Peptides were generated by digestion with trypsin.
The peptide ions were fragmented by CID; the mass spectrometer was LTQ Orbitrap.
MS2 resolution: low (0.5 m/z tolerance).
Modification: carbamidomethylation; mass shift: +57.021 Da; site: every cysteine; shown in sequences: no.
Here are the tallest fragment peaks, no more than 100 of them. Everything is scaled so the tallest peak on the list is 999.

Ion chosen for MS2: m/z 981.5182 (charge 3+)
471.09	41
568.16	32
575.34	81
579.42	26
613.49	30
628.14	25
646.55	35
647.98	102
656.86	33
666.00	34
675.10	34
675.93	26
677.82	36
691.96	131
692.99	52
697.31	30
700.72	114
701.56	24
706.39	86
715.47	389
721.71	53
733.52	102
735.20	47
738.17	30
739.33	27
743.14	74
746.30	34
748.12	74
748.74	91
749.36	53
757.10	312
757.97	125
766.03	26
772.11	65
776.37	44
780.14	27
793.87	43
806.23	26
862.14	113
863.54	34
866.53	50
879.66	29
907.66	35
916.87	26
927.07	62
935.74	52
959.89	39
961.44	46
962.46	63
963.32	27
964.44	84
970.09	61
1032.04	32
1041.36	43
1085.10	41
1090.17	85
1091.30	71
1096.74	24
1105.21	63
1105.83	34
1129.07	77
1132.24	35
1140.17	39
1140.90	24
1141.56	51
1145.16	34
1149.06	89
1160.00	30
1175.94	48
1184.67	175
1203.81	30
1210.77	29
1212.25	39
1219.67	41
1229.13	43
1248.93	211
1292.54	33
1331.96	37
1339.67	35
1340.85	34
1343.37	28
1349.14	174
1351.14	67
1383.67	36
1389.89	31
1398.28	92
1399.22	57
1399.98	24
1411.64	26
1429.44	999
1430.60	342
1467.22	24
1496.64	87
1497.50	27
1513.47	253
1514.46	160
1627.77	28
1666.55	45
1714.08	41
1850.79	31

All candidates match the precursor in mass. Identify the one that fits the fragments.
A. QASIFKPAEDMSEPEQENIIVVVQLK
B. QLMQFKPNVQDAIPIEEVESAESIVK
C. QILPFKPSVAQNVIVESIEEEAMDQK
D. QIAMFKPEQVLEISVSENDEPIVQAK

B
b and y ions that find a matching peak: 8 for A, 26 for B, 5 for C and 5 for D.

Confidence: 0.99
What each peak is:
m/z 628.14: y6-H2O
m/z 647.98: b5
m/z 700.72: b12++
m/z 706.39: y13-H2O++
m/z 715.47: y13++
m/z 748.74: b13-NH3++ or b13-H2O++
m/z 757.10: b13++
m/z 862.14: y8
m/z 1090.17: y10
m/z 1091.30: y10 13C
m/z 1149.06: b20++
m/z 1184.67: b21++
m/z 1248.93: b22++
m/z 1292.54: b23++
m/z 1349.14: b24++
m/z 1351.14: y24++
m/z 1398.28: b25++ or y25-H2O++
m/z 1429.44: y13
m/z 1430.60: y13 13C
m/z 1513.47: b13
m/z 1514.46: b13 13C